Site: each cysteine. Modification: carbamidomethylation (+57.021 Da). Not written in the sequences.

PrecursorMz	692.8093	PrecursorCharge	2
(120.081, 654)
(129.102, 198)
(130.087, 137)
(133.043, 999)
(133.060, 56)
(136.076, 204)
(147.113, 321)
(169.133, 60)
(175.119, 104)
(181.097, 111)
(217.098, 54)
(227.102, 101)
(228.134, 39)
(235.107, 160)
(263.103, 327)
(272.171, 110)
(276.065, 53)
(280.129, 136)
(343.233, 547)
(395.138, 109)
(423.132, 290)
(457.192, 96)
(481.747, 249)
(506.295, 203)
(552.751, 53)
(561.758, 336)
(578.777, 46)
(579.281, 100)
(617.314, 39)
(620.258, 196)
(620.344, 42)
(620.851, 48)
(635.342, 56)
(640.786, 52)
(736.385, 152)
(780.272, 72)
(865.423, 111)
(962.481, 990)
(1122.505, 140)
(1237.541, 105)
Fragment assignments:
* 147.113 = y1
* 343.233 = y3
* 506.295 = y4
* 635.342 = y5
* 736.385 = y6
* 865.423 = y7
* 962.481 = y8
* 481.747 = y8++
* 1122.505 = y9
* 561.758 = y9++
* 1237.541 = y10
* 263.103 = b2
* 423.132 = b3
* 129.102 = y1-H2O
* 130.087 = y1-NH3
* 552.751 = y9-H2O++
* 235.107 = a2
* 395.138 = a3
* 227.102 = internal-PE
* 276.065 = internal-DC
* 457.192 = internal-PETE
* 620.258 = internal-PETEY
* 120.081 = F immonium
* 133.043 = C(cam) immonium
* 136.076 = Y immonium
Best candidate: FDCPETEYPVK
Certainty: very strong, 99%
Could also be: none close
Mods: only the fixed ones
Mass error: +1.7 ppm
Share of listed intensity explained: 86%
Backbone bonds with an ion: 9 of 10
Species: Homo sapiens
Observed mass: 1383.604 Da
Order taken from the database: P9-V10

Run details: The sample derives from Homo sapiens. Sample details: run type: fraction series; strain: Hep3B; material: cells; health: hepatocellular carcinoma; method: Q Exactive, data-dependent LC-MS/MS; fraction: fraction 19. Fragmentation type: HCD.